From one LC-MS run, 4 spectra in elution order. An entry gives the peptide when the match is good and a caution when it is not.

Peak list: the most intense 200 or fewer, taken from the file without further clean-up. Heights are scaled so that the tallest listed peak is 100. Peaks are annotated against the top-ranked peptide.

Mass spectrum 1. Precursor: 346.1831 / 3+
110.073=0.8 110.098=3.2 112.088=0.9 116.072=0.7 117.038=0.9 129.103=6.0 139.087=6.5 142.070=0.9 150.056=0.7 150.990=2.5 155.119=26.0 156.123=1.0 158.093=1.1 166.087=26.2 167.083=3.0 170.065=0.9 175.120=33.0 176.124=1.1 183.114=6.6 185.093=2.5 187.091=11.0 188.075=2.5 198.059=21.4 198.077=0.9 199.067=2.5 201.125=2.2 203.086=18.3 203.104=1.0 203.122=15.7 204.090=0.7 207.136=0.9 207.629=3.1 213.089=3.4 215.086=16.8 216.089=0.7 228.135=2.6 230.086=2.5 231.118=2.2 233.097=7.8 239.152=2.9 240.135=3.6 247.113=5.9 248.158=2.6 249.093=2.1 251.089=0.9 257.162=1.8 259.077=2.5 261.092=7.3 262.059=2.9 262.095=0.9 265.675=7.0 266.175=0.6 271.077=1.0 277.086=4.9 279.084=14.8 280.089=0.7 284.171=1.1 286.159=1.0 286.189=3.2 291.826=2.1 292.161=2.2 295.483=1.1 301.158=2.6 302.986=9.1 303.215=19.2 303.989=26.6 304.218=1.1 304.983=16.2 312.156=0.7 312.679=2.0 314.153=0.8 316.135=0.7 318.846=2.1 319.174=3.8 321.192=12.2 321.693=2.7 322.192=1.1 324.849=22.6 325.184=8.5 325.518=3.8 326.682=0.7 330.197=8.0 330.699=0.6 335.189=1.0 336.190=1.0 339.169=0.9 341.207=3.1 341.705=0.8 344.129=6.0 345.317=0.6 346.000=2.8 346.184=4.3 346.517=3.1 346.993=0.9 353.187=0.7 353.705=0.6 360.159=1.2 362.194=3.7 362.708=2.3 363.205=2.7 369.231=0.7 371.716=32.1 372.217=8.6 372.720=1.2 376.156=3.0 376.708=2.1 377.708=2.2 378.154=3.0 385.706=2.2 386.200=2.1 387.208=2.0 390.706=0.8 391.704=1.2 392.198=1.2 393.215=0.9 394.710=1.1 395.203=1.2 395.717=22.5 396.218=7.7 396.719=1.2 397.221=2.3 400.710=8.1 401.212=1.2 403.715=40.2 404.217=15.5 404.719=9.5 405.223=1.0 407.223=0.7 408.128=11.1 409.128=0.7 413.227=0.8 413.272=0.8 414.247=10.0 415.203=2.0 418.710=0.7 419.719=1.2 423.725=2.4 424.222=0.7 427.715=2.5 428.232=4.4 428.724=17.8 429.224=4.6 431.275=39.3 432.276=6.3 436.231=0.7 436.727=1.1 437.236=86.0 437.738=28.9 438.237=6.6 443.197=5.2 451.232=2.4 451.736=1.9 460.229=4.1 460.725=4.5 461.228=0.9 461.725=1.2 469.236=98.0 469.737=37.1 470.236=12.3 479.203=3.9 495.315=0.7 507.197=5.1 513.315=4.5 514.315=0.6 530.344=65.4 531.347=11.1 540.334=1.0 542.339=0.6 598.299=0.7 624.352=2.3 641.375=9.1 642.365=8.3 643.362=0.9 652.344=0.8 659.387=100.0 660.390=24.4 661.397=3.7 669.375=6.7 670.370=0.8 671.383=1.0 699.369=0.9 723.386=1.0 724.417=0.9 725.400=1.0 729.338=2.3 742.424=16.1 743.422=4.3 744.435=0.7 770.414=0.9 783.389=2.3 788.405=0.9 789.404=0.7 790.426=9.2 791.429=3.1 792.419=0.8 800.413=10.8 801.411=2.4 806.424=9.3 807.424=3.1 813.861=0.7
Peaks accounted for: 175.120 y1 +R | 303.215 y2 +K | 431.275 y3 +Q | 530.344 y4 +V | 265.675 y4^2+ | 659.387 y5 +E | 330.197 y5^2+ | 806.424 y6 +M[+15.9949] | 403.715 y6^2+ | 469.236 y7^2+ +M | 231.118 b2 +VM | 378.154 b3 +M[+15.9949] | 507.197 b4 +E | 158.093 y1-17 | 286.189 y2-17 | 414.247 y3-17 | 207.629 y3-17^2+ | 513.315 y4-17 | 257.162 y4-17^2+ | 641.375 y5-18 | 642.365 y5-17 | 321.192 y5-18^2+ | 742.424 y6-64 | 788.405 y6-18 | 371.716 y6-64^2+ | 394.710 y6-18^2+ | 395.203 y6-17^2+ | 437.236 y7-64^2+ | 460.229 y7-18^2+ | 460.725 y7-17^2+ | 314.153 b3-64 | 443.197 b4-64 | 203.122 a2 | 479.203 a4 | 324.849 prec-64^3+ | 346.184 prec^3+ | 228.135 internal-VQ | 249.093 internal-M[+15.9949]E-28 | 251.089 internal-MM[+15.9949]-28 | 259.077 internal-M[+15.9949]E-18 | 277.086 internal-M[+15.9949]E | 279.084 internal-MM[+15.9949] | 376.156 internal-M[+15.9949]EV | 408.128 internal-MM[+15.9949]E | 112.088 immonium R-17 | 176.124 y1 iso1 | 266.175 y4^2+ iso1 | 280.089 internal-MM[+15.9949] iso1 | 304.218 y2 iso1 | 321.693 y5-18^2+ iso1 | 322.192 y5-18^2+ iso2 | 325.184 prec-64^3+ iso1 | 325.518 prec-64^3+ iso2 | 330.699 y5^2+ iso1 | 346.517 prec^3+ iso1 | 372.217 y6-64^2+ iso1 | 372.720 y6-64^2+ iso2 | 404.217 y6^2+ iso1 | 404.719 y6^2+ iso2 | 405.223 y6^2+ iso3 | 409.128 internal-MM[+15.9949]E iso1 | 432.276 y3 iso1 | 437.738 y7-64^2+ iso1 | 438.237 y7-64^2+ iso2 | 461.228 y7-17^2+ iso1 | 469.737 y7^2+ iso1 | 470.236 y7^2+ iso2 | 514.315 y4-17 iso1 | 531.347 y4 iso1 | 660.390 y5 iso1 | 661.397 y5 iso2 | 743.422 y6-64 iso1 | 789.404 y6-18 iso1 | 807.424 y6 iso1
Putative IDs:
1) VMM[+15.9949]EVQKR (prob. 55%)
2) VM[+15.9949]MEVQKR (prob. 40%)

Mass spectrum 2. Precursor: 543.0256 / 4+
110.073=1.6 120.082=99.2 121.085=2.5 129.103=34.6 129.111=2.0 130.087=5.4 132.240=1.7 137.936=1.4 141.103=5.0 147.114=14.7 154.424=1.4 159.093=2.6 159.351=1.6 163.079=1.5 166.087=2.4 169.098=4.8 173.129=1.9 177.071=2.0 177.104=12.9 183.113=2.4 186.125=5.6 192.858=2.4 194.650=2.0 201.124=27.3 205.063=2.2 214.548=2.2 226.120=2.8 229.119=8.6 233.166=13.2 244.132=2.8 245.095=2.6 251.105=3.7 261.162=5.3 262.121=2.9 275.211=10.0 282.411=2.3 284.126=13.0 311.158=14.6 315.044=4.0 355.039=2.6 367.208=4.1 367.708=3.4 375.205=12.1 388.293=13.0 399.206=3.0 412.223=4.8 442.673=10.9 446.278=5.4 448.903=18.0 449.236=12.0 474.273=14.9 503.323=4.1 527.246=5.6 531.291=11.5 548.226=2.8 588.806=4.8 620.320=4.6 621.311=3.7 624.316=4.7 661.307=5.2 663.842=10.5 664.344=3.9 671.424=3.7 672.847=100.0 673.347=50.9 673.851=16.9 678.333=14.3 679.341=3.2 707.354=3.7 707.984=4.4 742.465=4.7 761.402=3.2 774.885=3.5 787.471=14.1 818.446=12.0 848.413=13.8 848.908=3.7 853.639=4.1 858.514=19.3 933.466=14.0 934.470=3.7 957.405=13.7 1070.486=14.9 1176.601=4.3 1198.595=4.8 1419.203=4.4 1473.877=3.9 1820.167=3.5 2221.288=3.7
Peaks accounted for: 147.114 y1 +K | 275.211 y2 +K | 388.293 y3 +I | 194.650 y3^2+ | 503.323 y4 +D | 818.446 y6 +WE | 933.466 y7 +D | 531.291 y8^2+ +K | 1176.601 y9 +D | 588.806 y9^2+ | 624.316 y10^2+ +A | 672.847 y11^2+ +P | 448.903 y11^3+ | 774.885 y13^2+ +GF | 848.413 y14^2+ +M[+15.9949] | 261.162 b2 +IF | 375.205 b3 +N | 474.273 b4 +V | 621.311 b5 +M[+15.9949] | 678.333 b6 +G | 129.103 y1-18 | 130.087 y1-17 | 663.842 y11-18^2+ | 661.307 b6-17 | 761.402 b7-64 | 233.166 a2 | 446.278 a4 | 141.103 internal-PA-28 | 169.098 internal-PA | 201.124 internal-DI-28 | 229.119 internal-DI | 244.132 internal-DK | 262.121 internal-FN | 284.126 internal-PAD | 412.223 internal-PADK | 527.246 internal-PADKD | 120.082 immonium F | 159.093 immonium W | 121.085 immonium F iso1 | 449.236 y11^3+ iso1 | 664.344 y11-18^2+ iso1 | 673.347 y11^2+ iso1 | 673.851 y11^2+ iso2 | 679.341 b6 iso1 | 848.908 y14^2+ iso1 | 934.470 y7 iso1
Putative IDs:
1) IFNVM[+15.9949]GFPADKDWEDIKK (prob. 99%)

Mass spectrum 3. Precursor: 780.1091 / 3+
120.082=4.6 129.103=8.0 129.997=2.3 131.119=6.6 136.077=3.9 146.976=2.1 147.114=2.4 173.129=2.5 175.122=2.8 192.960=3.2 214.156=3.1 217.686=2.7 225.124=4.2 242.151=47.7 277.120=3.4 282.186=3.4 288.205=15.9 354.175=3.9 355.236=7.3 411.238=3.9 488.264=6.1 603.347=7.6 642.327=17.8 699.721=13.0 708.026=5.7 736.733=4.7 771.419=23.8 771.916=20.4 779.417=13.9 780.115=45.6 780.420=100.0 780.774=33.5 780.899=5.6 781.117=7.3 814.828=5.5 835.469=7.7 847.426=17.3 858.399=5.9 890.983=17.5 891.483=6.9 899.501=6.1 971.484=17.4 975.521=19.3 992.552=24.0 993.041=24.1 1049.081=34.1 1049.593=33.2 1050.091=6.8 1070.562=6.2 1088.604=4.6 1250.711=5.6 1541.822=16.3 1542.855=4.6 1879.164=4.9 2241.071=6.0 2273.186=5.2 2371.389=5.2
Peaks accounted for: 175.122 y1 +R | 288.205 y2 +L | 603.347 y5 +VSE | 847.426 y7 +ED | 975.521 y8 +K | 488.264 y8^2+ | 1088.604 y9 +I | 1541.822 y13 | 771.419 y13^2+ | 835.469 y14^2+ +K | 899.501 y15^2+ +Q | 992.552 y17^2+ +SV | 1049.081 y18^2+ +L | 242.151 b2 +LQ | 355.236 b3 +L | 1250.711 b11 | 890.983 y15-17^2+ | 225.124 b2-17 | 214.156 a2 | 780.115 prec^3+ | 771.916 y13^2+ iso1 | 891.483 y15-17^2+ iso1
Putative IDs:
1) LQLSVQKPEQVIKEDVSELR (prob. 99%)

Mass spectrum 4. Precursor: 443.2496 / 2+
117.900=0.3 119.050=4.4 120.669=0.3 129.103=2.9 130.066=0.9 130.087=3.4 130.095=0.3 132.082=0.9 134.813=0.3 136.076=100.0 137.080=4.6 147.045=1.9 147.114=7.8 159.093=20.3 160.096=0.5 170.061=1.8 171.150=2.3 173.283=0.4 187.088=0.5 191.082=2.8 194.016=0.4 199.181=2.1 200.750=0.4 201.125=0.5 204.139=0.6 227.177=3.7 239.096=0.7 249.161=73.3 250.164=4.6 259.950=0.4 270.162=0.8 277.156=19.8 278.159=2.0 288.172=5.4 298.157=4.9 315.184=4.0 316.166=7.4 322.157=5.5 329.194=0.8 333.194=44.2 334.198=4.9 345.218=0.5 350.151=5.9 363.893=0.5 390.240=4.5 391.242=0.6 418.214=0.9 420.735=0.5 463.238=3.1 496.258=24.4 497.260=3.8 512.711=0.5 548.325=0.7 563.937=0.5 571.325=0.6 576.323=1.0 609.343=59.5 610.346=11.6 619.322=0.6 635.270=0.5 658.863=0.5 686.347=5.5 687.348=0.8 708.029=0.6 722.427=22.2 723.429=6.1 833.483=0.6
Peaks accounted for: 147.114 y1 +K | 333.194 y2 +W | 496.258 y3 +Y | 609.343 y4 +L | 722.427 y5 +L | 277.156 b2 +YL | 390.240 b3 +L | 129.103 y1-18 | 130.087 y1-17 | 315.184 y2-18 | 316.166 y2-17 | 249.161 a2 | 199.181 internal-LL-28 | 227.177 internal-LL | 322.157 internal-YW-28 | 350.151 internal-YW | 463.238 internal-LYW | 576.323 internal-LLYW | 136.076 immonium Y | 159.093 immonium W | 137.080 immonium Y iso1 | 160.096 immonium W iso1 | 250.164 a2 iso1 | 278.159 b2 iso1 | 334.198 y2 iso1 | 391.242 b3 iso1 | 497.260 y3 iso1 | 610.346 y4 iso1 | 723.429 y5 iso1
Putative IDs:
1) YLLYWK (prob. 99%)

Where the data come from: The sample was sourced from Homo sapiens. The proteins had been digested by trypsin. The spectra were recorded with HCD fragmentation.